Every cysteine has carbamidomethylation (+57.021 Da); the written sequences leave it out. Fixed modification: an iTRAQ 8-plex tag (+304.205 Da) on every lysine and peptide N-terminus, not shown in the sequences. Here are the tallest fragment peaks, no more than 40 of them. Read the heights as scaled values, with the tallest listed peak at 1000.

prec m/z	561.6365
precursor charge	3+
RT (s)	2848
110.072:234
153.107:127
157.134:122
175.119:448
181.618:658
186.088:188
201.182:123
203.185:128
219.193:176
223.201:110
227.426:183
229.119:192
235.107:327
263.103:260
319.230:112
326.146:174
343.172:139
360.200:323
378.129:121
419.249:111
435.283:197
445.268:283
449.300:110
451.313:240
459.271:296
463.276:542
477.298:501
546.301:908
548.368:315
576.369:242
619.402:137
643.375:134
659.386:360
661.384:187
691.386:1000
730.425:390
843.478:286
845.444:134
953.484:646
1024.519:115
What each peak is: none
Top candidate: unassigned
Neutral mass: 1681.888 Da

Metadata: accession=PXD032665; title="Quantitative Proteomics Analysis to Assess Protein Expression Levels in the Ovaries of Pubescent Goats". Taxon: Capra hircus. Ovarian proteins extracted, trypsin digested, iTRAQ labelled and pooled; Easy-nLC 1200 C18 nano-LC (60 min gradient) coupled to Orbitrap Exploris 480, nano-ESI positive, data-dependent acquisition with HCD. Proteins were digested with trypsin.